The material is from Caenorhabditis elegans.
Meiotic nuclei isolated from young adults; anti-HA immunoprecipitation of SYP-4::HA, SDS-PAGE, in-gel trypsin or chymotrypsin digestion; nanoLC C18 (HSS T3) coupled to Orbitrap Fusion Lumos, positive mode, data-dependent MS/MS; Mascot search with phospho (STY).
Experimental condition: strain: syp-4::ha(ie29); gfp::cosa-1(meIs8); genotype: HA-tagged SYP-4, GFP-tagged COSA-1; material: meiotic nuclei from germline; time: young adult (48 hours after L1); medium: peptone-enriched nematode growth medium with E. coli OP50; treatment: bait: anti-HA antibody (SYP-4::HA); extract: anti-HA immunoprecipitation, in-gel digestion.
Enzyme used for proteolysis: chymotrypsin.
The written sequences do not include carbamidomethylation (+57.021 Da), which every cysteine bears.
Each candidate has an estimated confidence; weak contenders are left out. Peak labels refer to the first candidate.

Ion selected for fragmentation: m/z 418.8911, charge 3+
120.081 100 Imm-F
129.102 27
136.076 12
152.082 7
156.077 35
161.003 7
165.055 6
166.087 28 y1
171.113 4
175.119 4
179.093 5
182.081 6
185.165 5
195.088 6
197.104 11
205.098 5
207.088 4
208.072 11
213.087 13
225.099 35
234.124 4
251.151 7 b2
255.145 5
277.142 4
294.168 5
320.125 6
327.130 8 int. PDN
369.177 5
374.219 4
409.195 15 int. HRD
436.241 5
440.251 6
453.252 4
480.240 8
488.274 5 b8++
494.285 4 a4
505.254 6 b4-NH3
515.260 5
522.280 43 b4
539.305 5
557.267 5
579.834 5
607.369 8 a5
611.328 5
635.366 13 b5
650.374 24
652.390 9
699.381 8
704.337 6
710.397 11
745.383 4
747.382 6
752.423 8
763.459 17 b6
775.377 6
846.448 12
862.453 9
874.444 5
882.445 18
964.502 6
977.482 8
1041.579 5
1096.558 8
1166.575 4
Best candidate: IHRDIKPDNF (0.55); HRDIKPDNFL (0.40)